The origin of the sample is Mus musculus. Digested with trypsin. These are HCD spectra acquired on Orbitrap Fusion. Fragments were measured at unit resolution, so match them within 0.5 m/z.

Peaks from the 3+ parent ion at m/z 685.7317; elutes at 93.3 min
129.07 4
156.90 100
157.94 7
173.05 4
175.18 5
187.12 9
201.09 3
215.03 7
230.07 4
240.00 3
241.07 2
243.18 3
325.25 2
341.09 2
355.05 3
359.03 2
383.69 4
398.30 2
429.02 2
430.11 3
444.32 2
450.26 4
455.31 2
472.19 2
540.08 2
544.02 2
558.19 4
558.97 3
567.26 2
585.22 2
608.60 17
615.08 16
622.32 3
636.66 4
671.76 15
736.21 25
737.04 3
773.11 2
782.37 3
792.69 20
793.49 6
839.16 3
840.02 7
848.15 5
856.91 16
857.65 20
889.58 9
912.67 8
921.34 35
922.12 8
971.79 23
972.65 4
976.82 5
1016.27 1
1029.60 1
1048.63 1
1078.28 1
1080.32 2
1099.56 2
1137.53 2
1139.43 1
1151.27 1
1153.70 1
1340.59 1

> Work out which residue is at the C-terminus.
R, that is, arginine.

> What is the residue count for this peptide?
Length: 17 residues.

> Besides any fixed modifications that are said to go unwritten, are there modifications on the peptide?
No modification to report.

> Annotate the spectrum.
156.90: y1-H2O
175.18: y1
187.12: a2
215.03: b2
325.25: b3-H2O
444.32: a4
450.26: y7^2
472.19: b4
558.19: y9^2
608.60: y15-H2O^3
615.08: y10^2
671.76: y11^2
736.21: y12^2
792.69: y13^2
848.15: y14-H2O^2
856.91: y14^2
921.34: y15^2
971.79: y16^2

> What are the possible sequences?
LTQELEILTDRLQLTLR
Conf.: almost certain, 99%

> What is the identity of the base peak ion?
That peak, m/z 156.90, is y1-H2O: the last residue (R), charge 1+ after loss of water.

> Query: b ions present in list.
b2 and b4.

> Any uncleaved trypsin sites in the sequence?
The sequence shows 1: after R11.